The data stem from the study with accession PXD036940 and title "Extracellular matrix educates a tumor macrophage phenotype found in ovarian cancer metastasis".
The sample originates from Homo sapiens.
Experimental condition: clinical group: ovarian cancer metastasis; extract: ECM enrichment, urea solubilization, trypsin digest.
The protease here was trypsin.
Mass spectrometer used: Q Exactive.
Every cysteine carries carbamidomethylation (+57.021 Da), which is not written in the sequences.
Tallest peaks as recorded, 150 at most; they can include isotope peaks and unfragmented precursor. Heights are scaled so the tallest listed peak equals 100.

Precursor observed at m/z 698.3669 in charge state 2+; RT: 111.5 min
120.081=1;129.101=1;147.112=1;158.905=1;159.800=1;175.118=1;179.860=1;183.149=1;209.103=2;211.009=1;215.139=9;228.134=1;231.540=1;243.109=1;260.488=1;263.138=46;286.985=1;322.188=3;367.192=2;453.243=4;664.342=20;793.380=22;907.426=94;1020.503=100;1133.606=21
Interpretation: AHLNDLENIIPF
Match probability: 0.99
Calculated mass: 1394.7194 Da; Cleavages seen: 7 of 11; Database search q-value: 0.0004; Protein match: Microsomal glutathione S-transferase 1 (MGST1, P10620); Protein positions: 75-86; Neutral mass: 1394.719 Da; Order not fixed by the main ion series: A1-H2, N4-L6, P11-F12
Assignments: 263.138 is y2 +PF, 209.103 is b2 +AH, 322.188 is b3 +L, 664.342 is b6 +NDL, 793.380 is b7 +E, 907.426 is b8 +N, 1020.503 is b9 +I, 228.134 is int LN, 120.081 is imm. F